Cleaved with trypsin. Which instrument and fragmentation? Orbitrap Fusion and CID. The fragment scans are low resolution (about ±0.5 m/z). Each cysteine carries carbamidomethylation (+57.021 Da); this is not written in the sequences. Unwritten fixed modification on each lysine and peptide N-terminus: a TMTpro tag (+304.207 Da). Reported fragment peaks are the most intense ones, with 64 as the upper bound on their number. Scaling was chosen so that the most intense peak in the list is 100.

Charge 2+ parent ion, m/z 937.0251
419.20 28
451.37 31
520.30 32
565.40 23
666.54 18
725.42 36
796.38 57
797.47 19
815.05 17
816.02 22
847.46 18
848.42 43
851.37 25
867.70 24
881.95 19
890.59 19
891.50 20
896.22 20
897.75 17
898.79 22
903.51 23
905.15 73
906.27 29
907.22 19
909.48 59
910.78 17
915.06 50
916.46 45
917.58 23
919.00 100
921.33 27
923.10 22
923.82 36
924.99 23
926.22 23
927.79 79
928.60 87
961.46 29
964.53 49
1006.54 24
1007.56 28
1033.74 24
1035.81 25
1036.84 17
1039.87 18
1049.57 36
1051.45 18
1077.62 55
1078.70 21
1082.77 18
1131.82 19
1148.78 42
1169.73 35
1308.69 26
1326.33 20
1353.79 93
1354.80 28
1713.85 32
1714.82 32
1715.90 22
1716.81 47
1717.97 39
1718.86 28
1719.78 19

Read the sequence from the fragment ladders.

Precursor m/z 937.0251 at 2+ works out to 1872.036 Da neutral mass.

Start at 19.018 (water plus a proton) and follow the y series from the C-terminus:
y1 451.37: +432.35 = K(+304.21)
y2 565.40: +114.03 = N
y3 725.42: +160.02 = C(+57.02)
y4 796.38: +70.96 = A
y5 909.48: +113.10 = L/I
y7 1169.73: +260.25 = a mass that would fit E + M, or F + L/I, or L/I + M(+15.99), or P + Y
y9 1353.79: +184.06 = a mass that would fit A + L/I, or P + S
MH+ exceeds the last y ion by 519.25, corresponding to a mass that would fit N + T, or Q + S, after taking off the terminal +304.21

b series, N-terminal end first, starting from the mass of a proton (1.007):
b1 419.20: +418.19 = N with the terminal +304.21
b2 520.30: +101.10 = T
b 851.37: +331.07 = a stretch of undetermined residues
b 964.53: +113.16 = L/I
b 1077.62: +113.09 = L/I
b 1148.78: +71.16 = A
b 1308.69: +159.91 = C(+57.02)
Last b -> MH+ - H2O (whole peptide): 546.34 = a mass that would fit K(+304.21) + N

Between the cleavages of b 851.37 and y 1169.73, by the precursor mass: 147.05 = F

What the steps support is NT{184.06}FLLACNK; they leave the rest open. L is written for L/I.

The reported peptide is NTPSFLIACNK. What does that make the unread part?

The gap of 184.06 is PS, calculated 184.085.
Peptide mass: 1872.042 Da (calculated).

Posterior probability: 99%
Assigned peaks:
mz,ion
451.37,y1
565.40,y2
725.42,y3
796.38,y4
909.48,y5
1169.73,y7
1353.79,y9
419.20,b1
520.30,b2
851.37,b5
964.53,b6
1077.62,b7
1148.78,b8
1308.69,b9
891.50,y5-H2O
927.79,precursor-H2O²⁺
797.47,y4 iso1
1078.70,b7 iso1
1354.80,y9 iso1